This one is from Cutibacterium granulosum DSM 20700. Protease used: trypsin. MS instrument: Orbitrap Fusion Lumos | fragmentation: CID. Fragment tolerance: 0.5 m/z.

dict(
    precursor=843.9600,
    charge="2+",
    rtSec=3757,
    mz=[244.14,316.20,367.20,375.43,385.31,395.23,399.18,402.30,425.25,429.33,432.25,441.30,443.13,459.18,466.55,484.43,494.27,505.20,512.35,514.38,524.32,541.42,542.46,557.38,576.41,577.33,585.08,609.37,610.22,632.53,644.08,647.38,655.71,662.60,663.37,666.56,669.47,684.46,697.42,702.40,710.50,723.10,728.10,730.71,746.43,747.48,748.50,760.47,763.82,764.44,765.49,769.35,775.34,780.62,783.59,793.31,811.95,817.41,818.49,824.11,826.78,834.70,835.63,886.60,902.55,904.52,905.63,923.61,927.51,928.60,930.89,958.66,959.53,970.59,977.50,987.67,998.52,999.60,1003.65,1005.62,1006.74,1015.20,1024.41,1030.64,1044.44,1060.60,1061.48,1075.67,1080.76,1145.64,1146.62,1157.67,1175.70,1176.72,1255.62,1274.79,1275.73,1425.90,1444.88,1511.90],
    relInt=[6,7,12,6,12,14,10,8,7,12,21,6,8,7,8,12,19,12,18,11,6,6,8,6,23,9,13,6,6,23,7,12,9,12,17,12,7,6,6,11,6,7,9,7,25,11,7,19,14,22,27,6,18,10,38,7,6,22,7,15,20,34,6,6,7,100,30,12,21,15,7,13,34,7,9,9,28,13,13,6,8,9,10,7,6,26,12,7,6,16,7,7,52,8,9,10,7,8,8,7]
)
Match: ELGLVDGVSANSLGLSR - 99%
Calculated monoisotopic mass: 1685.8948 Da; Mass error: +6.3 ppm; Intensity explained: 47%; Observed mass: 1685.905 Da
Annotation: 244.14: y2-18, 385.31: a4, 395.23: b4-18, 432.25: y4, 484.43: a5, 494.27: b5-18, 512.35: b5, 609.37: b6-18, 632.53: y6, 684.46: b7, 723.10: y15^2, 746.43: y7, 747.48: y7+i, 765.49: b8-18, 783.59: b8, 817.41: y8, 818.49: y8+i, 834.70: parent-18^2, 886.60: y9-18, 904.52: y9, 905.63: y9+i, 923.61: b10-18, 1003.65: y10, 1060.60: y11, 1061.48: y11+i, 1157.67: y12-18, 1175.70: y12, 1176.72: y12+i, 1255.62: b13, 1274.79: y13, 1275.73: y13+i, 1425.90: b15, 1444.88: y15